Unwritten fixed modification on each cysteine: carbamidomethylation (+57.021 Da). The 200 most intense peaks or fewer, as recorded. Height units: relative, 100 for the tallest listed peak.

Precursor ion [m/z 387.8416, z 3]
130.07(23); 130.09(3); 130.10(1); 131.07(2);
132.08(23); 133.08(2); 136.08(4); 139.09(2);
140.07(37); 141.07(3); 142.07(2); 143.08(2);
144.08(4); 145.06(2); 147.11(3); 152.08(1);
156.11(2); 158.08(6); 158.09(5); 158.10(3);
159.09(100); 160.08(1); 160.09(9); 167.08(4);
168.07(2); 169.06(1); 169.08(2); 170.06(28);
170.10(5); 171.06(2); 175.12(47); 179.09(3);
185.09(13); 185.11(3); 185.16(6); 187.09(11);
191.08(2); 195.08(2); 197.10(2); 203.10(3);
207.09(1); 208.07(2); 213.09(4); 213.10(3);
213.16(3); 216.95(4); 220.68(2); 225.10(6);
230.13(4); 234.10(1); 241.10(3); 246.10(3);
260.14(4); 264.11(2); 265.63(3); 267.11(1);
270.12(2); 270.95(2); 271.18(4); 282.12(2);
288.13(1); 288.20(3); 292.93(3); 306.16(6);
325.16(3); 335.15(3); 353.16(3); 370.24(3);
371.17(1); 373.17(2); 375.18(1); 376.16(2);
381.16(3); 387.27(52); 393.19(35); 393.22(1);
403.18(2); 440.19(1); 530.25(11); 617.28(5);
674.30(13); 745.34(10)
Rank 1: ETWAGSHSMR (99%)
Molecular formula: C48H72N16O16S | Precursor error: -0.3 ppm | Backbone bonds with an ion: 7 of 9 | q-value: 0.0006 | Observed mass: 1160.503 Da | Termini: one end was not made by the enzyme
Assignments:
175.12	y1
306.16	y2
393.19	y3
530.25	y4
265.63	y4(2+)
617.28	y5
674.30	y6
745.34	y7
373.17	y7(2+)
158.09	y1-17
375.18	y3-18
376.16	y3-17
213.09	b2-18
203.10	a2
145.06	GS internal
197.10	SH-28 internal
207.09	SH-18 internal
225.10	SH internal
260.14	TW-28 internal
264.11	GSH-18 internal
270.12	TW-18 internal
282.12	GSH internal
288.13	TW internal
353.16	AGSH internal
159.09	imm W
160.09	imm W iso1

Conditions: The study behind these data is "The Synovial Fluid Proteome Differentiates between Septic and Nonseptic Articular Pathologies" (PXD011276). The specimen is from Equus caballus. Sample details: material: synovial fluid; health: osteochondrosis; extract: ProteoMiner low-abundance protein enrichment, on-bead tryptic digest. The enzyme used for digestion was trypsin. The measurements were made on Q Exactive.